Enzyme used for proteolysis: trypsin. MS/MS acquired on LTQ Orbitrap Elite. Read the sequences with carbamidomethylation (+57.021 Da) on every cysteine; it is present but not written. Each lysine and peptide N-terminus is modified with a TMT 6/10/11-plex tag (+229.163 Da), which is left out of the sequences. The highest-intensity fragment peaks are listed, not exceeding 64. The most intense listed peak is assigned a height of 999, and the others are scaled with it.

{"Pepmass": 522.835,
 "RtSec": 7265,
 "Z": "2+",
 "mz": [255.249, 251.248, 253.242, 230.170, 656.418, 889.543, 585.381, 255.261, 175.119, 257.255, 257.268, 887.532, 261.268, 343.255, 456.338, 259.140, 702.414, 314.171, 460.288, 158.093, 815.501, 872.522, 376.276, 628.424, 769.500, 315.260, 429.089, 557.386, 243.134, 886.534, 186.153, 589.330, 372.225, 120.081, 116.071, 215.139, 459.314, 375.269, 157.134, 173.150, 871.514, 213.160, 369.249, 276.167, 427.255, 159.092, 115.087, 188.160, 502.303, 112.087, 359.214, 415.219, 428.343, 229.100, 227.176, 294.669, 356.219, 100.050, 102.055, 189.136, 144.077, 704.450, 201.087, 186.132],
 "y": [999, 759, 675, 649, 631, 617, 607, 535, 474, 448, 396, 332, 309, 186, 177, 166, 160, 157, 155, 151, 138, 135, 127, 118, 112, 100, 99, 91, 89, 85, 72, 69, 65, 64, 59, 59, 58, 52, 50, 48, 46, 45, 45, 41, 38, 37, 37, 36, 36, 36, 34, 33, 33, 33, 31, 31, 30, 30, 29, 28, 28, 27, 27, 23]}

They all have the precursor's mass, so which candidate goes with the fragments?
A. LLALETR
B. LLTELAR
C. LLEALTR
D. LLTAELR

(C)

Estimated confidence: fairly confident, 95%
Interpreted peaks:
imm E	102.055
imm R-NH3	112.087
y1-NH3	158.093
y1	175.119
tag ion	230.170
y2-NH3	259.140
y2	276.167
LEA internal	314.171
a1	315.260
b1	343.255
y3-NH3	372.225
EALT internal	415.219
LEAL internal	427.255
a2	428.343
b2	456.338
y4	460.288
a3	557.386
b3	585.381
y5	589.330
a4	628.424
b4	656.418
y6	702.414
b5	769.500